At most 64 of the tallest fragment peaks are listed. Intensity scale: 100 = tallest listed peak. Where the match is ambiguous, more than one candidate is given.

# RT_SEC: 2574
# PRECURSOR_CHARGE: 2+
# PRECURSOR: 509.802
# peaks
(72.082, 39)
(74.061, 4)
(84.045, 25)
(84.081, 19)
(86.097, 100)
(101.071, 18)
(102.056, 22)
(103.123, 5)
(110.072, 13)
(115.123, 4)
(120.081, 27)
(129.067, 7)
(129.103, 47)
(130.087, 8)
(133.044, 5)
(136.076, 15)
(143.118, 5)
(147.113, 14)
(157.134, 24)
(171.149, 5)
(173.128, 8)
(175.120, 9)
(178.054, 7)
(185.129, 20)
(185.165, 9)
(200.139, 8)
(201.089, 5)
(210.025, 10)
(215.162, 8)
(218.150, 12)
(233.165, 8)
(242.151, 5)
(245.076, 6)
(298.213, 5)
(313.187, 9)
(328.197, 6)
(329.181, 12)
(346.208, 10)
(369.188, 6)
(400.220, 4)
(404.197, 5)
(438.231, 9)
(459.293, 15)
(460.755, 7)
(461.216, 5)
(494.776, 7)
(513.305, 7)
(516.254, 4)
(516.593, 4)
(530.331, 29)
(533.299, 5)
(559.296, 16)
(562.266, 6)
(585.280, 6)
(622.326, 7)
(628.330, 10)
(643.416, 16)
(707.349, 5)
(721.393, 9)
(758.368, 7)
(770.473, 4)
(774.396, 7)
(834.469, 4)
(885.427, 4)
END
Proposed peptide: ALIVQSM(ox)IK (very strong)
Modified residues: oxidation on M7; Formula: C45H83N11O13S; Theoretical neutral mass: 1017.5893 Da; Backbone bonds with an ion: 4 of 8; Protein match: Uncharacterized protein (Esi_0062_0090, D8LR53); Location: 114-122; Species: Ectocarpus siliculosus; Observed mass: 1017.589 Da
Fragment annotation:
72.082 Imm-V
84.045 Imm-Q-NH3
84.081 Imm-K-NH3
86.097 Imm-L/I
101.071 Imm-Q
129.103 y1-H2O
130.087 y1-NH3
147.113 y1
157.134 a2
185.129 b2
298.213 b3
622.326 y5
721.393 y6
770.473 y7-CH4SO
834.469 y7
Another precursor seems to contribute: AKEALDEQLALQAK [z=3] - b2 200.139, y2 218.150, b3 329.181, y3 346.208, b4 400.220, y4 459.293, b5 513.305, y5 530.331, b6 628.330, y6 643.416, b8 885.427

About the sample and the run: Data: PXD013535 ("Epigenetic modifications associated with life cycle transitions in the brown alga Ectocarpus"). Sampled organism(s): Ectocarpus siliculosus. Experimental condition: strain: Ec32; material: histones from isolated nuclei; extract: acid-extracted histones, SDS-PAGE gel band, protease digest. Enzymatic digestion was performed using trypsin. Instrument = Q Exactive HF-X; fragmentation = HCD.